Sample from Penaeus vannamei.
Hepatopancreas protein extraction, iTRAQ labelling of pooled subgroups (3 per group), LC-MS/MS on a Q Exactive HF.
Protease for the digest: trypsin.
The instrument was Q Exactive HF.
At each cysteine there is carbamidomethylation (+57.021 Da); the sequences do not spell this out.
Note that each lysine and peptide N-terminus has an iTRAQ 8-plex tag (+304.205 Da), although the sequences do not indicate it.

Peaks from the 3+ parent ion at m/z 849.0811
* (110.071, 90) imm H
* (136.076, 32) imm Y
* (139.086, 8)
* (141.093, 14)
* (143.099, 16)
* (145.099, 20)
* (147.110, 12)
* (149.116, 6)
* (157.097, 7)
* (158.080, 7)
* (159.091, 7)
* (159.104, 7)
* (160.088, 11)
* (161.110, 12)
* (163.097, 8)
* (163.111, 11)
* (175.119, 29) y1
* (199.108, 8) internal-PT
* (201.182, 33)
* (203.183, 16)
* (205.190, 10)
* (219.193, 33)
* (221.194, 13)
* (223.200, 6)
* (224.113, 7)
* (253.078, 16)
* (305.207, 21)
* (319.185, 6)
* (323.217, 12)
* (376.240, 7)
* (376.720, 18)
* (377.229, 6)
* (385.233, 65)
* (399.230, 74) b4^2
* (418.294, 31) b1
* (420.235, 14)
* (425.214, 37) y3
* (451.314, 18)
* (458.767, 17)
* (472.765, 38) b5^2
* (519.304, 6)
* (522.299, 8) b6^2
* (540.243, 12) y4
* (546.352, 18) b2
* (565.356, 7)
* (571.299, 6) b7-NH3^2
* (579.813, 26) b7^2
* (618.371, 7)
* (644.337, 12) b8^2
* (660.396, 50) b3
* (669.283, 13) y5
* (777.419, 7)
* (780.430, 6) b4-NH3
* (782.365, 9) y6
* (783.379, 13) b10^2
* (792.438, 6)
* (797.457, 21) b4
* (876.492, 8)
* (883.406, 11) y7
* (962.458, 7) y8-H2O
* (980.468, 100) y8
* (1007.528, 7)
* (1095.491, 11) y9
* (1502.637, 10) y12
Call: IQNHFVDEYDPTIEDSYR
Probability: 0.99
Lower-ranked matches: nothing close
Mass error: +5.5 ppm; Explained intensity: 57%; Cleavage: one end was not made by the enzyme; Order not shown by the fragments: S16-Y17